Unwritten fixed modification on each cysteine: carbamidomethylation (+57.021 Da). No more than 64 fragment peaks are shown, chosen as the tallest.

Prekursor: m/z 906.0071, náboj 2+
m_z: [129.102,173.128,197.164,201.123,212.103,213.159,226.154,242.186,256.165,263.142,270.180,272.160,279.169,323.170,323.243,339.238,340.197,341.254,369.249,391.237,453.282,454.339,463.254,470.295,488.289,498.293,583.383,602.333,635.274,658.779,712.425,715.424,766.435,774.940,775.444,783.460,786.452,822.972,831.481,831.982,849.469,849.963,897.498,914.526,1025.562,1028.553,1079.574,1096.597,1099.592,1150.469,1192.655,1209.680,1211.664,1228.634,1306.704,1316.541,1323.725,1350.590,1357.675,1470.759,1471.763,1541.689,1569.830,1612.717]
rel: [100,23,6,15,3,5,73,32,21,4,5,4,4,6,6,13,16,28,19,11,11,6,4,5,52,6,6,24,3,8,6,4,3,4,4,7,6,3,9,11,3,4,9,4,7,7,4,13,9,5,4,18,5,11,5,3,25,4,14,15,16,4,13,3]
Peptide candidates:
- IKVLEEANQAINPKLM [firm]
Formula: C80H139N21O24S
Matched intensity: 67%
Bond coverage: 15 of 15
Measured neutral mass: 1810.000 Da
Specificity: one end was not made by the enzyme
Stretches of unproven order: none
Fragment matches: y2 (263.142) | y3 (391.237) | y4 (488.289) | y5 (602.333) | y7 (786.452) | y9 (1028.553) | y10 (1099.592) | y11 (1228.634) | y12 (1357.675) | y13 (1470.759) | y14 (1569.830) | y15²⁺ (849.469) | b2 (242.186) | b3 (341.254) | b4 (454.339) | b5 (583.383) | b6 (712.425) | b7 (783.460) | b8 (897.498) | b9 (1025.562) | b10 (1096.597) | b11 (1209.680) | b12 (1323.725) | b14²⁺ (774.940) | b15²⁺ (831.481) | b3-H2O (323.243) | b7-NH3 (766.435) | b10-NH3 (1079.574) | b11-NH3 (1192.655) | b12-NH3 (1306.704) | b15-NH3²⁺ (822.972) | internal-NP (212.103) | internal-VL (213.159) | internal-PK (226.154) | internal-PKL (339.238) | internal-NPK (340.197) | internal-INPK (453.282) | internal-KVLE (470.295) | b14²⁺ iso1 (775.444) | b15²⁺ iso1 (831.982) | y13 iso1 (1471.763)

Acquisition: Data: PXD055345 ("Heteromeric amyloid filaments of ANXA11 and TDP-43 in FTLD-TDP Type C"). Taxon: Homo sapiens. Sample details: material: prefrontal cortex, sarkosyl-insoluble filament extract; clinical group: FTLD-TDP type C; extract: sarkosyl-insoluble, chymotrypsin digest; fraction: 1. Digestion was done with chymotrypsin. The measurements used Q Exactive Plus as the mass spectrometer and HCD for fragmentation.